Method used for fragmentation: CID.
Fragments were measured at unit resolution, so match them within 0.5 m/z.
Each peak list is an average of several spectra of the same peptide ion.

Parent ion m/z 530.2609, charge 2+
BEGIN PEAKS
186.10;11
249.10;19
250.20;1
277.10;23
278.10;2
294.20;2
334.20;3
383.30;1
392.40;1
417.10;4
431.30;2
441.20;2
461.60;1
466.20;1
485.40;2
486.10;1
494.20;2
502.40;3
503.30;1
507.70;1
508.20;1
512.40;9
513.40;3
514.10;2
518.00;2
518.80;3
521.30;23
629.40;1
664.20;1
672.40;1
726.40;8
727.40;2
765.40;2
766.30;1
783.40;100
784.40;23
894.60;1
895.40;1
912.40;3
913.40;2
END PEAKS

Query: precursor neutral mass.
1058.507 Da, the result of (m/z minus 1.00728) times 2.

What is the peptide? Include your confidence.
FEGPTSFFK
ID confidence: almost certain

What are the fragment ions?
726.40  y6
783.40  y7 +G
912.40  y8 +E
277.10  b2 +FE
334.20  b3 +G
913.40  b8
249.10  a2
521.30  precursor-H2O^2
727.40  y6 iso1
784.40  y7 iso1

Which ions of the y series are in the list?
y6, y7 and y8.

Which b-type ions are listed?
b2, b3 and b8.

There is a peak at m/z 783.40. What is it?
The annotation at m/z 783.40 is y7, which stands for the last 7 residues (GPTSFFK), charge 1+.

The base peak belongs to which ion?
The ion y7 gives the peak at m/z 783.40; it corresponds to the last 7 residues (GPTSFFK), charge 1+.